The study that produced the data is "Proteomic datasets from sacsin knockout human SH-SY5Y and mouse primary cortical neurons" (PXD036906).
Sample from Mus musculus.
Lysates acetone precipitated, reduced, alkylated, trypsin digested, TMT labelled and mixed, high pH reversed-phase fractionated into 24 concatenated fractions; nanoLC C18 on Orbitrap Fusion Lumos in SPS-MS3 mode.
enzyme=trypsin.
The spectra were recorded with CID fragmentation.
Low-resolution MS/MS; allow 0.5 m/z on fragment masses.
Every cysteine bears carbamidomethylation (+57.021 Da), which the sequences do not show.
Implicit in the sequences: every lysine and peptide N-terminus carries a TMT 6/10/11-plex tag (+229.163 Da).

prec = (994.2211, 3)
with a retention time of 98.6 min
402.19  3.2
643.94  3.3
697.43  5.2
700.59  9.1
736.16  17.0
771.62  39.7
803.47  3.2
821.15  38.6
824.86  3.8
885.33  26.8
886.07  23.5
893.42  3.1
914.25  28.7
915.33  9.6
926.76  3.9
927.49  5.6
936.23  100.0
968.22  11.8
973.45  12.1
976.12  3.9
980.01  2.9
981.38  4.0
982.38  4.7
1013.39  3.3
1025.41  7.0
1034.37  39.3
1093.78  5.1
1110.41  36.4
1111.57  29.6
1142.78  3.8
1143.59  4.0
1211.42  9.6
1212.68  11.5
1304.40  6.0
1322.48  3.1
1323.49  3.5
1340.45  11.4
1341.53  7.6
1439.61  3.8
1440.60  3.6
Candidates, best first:
1. KTDPWSLLAAVETPVPSDLQAQR: 99%
Mods: only the fixed ones | Chemical formula: C128[13C]8H220N32[15N]2O40 | Monoisotopic mass: 2979.6435 Da | Explained intensity: 79% | Backbone bonds with an ion: 11 of 22 | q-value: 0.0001 | Measured neutral mass: 2979.641 Da | Order not fixed by the main ion series: K1-D3, P4-L7, P16-Q20, A21-R23
Peak assignments:
914.25 → y8
1013.39 → y9
1110.41 → y10
1211.42 → y11
1340.45 → y12
1439.61 → y13
803.47 → b3
402.19 → b3++
643.94 → b7++
700.59 → b8++
736.16 → b9++
771.62 → b10++
821.15 → b11++
885.33 → b12++
936.23 → b13++
1034.37 → b15++
1304.40 → b20++
1322.48 → y12-H2O
1323.49 → y12-NH3
915.33 → y8 13C
1111.57 → y10 13C
1341.53 → y12 13C
1440.60 → y13 13C